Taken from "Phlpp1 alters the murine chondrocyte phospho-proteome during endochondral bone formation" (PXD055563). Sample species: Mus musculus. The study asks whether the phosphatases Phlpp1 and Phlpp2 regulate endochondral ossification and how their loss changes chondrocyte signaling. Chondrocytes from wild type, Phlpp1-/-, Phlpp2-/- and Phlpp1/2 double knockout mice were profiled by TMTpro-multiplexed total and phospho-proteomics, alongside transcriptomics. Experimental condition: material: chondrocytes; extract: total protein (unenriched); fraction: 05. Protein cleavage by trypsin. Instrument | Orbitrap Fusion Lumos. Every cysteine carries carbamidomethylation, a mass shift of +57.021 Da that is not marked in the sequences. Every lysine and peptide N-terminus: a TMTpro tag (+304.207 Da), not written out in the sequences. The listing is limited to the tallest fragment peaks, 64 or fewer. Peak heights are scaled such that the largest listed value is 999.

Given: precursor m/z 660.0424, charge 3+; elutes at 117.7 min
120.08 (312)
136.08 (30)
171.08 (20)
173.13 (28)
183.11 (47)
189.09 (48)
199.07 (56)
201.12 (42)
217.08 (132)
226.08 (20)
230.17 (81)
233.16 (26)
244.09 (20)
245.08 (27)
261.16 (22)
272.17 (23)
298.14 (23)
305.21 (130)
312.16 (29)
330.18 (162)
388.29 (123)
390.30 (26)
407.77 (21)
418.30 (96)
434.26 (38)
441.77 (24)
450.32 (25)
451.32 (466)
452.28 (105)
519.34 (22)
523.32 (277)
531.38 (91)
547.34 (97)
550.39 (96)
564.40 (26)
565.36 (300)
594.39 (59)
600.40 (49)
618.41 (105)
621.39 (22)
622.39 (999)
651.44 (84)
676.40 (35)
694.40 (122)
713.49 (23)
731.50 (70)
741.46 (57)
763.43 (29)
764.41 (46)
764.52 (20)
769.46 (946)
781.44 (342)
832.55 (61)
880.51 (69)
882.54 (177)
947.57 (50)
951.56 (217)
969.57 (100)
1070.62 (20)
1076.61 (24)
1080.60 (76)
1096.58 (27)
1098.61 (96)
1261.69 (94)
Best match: FAVFLSEVSENK
Match confidence: secure, 99%
Modified residues: only the fixed ones
Molecular formula: C79[13C]14H146N16[15N]4O26
Monoisotopic mass: 1977.1068 Da
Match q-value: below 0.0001
Measured neutral mass: 1977.105 Da
Order taken from the database: none
Annotated peaks:
120.08 (312) (imm. F)
136.08 (30) (n/a)
171.08 (20) (n/a)
173.13 (28) (int LS-CO)
183.11 (47) (int LS-H2O)
189.09 (48) (int SE-CO)
199.07 (56) (int SE-H2O)
201.12 (42) (int LS)
217.08 (132) (int SE)
226.08 (20) (int EN-H2O)
230.17 (81) (n/a)
233.16 (26) (int FL-CO)
244.09 (20) (int EN)
245.08 (27) (n/a)
261.16 (22) (int FL)
272.17 (23) (n/a)
298.14 (23) (n/a)
305.21 (130) (cleaved tag)
312.16 (29) (n/a)
330.18 (162) (n/a)
388.29 (123) (n/a)
390.30 (26) (n/a)
407.77 (21) (n/a)
418.30 (96) (n/a)
434.26 (38) (n/a)
441.77 (24) (n/a)
450.32 (25) (n/a)
451.32 (466) (y1+)
452.28 (105) (b1+)
519.34 (22) (n/a)
523.32 (277) (b2+)
531.38 (91) (n/a)
547.34 (97) (n/a)
550.39 (96) (n/a)
564.40 (26) (n/a)
565.36 (300) (y2+)
594.39 (59) (a3+)
600.40 (49) (n/a)
618.41 (105) (n/a)
621.39 (22) (n/a)
622.39 (999) (b3+)
651.44 (84) (n/a)
676.40 (35) (y3-H2O+)
694.40 (122) (y3+)
713.49 (23) (n/a)
731.50 (70) (n/a)
741.46 (57) (a4+)
763.43 (29) (y4-H2O+)
764.41 (46) (y4-NH3+)
764.52 (20) (n/a)
769.46 (946) (b4+)
781.44 (342) (y4+)
832.55 (61) (n/a)
880.51 (69) (y5+)
882.54 (177) (b5+)
947.57 (50) (n/a)
951.56 (217) (b6-H2O+)
969.57 (100) (b6+)
1070.62 (20) (a7+)
1076.61 (24) (n/a)
1080.60 (76) (b7-H2O+)
1096.58 (27) (y7+)
1098.61 (96) (b7+)
1261.69 (94) (n/a)